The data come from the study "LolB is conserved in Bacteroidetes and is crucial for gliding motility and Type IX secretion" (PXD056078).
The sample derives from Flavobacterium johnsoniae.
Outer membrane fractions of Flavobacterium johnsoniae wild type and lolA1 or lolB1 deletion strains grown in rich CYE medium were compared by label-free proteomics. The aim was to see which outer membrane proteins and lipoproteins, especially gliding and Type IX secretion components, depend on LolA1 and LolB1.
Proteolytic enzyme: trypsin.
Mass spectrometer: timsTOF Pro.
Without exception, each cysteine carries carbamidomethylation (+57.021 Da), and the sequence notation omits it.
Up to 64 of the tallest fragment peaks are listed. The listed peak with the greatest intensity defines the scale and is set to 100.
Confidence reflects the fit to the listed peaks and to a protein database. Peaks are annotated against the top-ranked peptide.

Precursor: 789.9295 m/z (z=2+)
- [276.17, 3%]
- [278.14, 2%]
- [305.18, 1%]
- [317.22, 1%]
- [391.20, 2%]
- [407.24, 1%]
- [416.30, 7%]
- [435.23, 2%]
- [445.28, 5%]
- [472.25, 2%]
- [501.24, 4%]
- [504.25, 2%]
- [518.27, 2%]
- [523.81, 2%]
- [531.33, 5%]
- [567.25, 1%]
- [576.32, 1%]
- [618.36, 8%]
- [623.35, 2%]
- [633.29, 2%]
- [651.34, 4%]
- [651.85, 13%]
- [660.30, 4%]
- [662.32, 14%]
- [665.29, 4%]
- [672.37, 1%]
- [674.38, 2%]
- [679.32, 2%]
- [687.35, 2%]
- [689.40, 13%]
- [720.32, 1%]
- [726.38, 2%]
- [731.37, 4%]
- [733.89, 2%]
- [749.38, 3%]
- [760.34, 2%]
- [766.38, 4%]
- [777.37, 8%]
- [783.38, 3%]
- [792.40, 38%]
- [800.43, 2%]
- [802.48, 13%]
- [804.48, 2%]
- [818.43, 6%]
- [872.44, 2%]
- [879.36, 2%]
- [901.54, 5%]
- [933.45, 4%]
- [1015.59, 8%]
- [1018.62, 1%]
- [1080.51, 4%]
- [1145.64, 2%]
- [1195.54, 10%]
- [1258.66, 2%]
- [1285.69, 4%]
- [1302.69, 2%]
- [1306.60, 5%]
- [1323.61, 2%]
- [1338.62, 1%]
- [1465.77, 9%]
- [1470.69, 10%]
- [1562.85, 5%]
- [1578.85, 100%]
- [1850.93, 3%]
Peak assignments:
m/z 1578.85: parent+
m/z 689.40: y6+
m/z 651.85: y12++
m/z 802.48: y7+
m/z 1465.77: y13+
m/z 777.37: b7+
m/z 1015.59: y9+
m/z 618.36: y5+
m/z 416.30: y3+
m/z 901.54: y8+
m/z 531.33: y4+
m/z 1285.69: y12-NH3+
m/z 660.30: b6-H2O+
m/z 749.38: a7+
m/z 1302.69: y12+
m/z 623.35: y11++
m/z 435.23: b4+
m/z 472.25: internal SDIR
m/z 760.34: b7-NH3+
m/z 872.44: b8-H2O+
m/z 672.37: y6-NH3+
Interpretation: LYGTENVIASDIRK
Assignment confidence: confident
Modifications: none
Molecular formula: C69H115N19O23
Monoisotopic mass: 1577.8413 Da
Precursor mass error: +2.0 ppm
Share of listed intensity explained: 55%
Observed mass: 1577.844 Da